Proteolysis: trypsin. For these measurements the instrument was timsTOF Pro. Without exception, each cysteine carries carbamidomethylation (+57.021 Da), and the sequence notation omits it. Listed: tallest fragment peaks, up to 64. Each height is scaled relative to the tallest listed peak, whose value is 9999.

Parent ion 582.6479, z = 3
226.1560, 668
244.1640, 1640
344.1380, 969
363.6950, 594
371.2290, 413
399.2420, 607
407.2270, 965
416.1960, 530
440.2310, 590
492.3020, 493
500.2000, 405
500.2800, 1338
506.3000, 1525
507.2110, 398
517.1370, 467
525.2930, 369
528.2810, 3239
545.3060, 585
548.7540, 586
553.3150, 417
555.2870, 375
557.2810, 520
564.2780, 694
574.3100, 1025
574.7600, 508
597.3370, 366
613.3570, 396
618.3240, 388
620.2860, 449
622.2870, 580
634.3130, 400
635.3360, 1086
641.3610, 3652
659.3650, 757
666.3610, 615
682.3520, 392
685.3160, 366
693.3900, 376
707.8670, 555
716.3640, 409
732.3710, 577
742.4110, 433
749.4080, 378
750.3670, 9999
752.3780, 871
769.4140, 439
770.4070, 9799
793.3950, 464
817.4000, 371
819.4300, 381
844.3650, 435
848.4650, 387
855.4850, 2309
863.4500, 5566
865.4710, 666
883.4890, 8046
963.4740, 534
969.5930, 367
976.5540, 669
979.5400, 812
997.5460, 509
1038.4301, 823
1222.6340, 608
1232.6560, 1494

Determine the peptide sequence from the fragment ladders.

Precursor at m/z 582.6479 and 3+, hence neutral mass 1744.922 Da.

y ions, from the C-terminus, starting at water plus a proton (19.018):
y2 244.1640: +225.1462 = a gap, perhaps K + P
y3 407.2270: +163.0630 = Y
y4 506.3000: +99.0730 = V
y5 635.3360: +129.0360 = E
y6 750.3670: +115.0310 = D
y7 863.4500: +113.0830 = L/I
y8 976.5540: +113.1040 = L/I
How far from the last y ion to MH+? 769.38 = a gap of unknown composition

b series | from N-terminus | start H+ (1.007):
b(n) 399.2420: +398.2347 = a gap of unknown composition
b(n) 528.2810: +129.0390 = E
b(n) 641.3610: +113.0800 = L/I
b(n) 770.4070: +129.0460 = E
b(n) 883.4890: +113.0820 = L/I

The steps fix (398.2347 Da)ELELLDEVY(225.1462 Da), where a mass stands for residues that they leave open. L is written for L/I.

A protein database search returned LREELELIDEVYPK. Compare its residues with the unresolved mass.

The gap of 398.2347 is LRE, calculated 398.228.
The gap of 225.1462 is PK, calculated 225.148.
Calculated mass 1744.925 Da; observed 1744.922 Da.

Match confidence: secure
What each peak is:
y2-H2O	226.1560
y2	244.1640
b3	399.2420
y3	407.2270
a4	500.2800
y4	506.3000
internal DEVY	507.2110
b4	528.2810
y5-NH3	618.3240
y5	635.3360
b5	641.3610
a6	742.4110
y6	750.3670
b6	770.4070
y7	863.4500
b7-H2O	865.4710
b7	883.4890
y8	976.5540
b8-NH3	979.5400
b10-H2O	1222.6340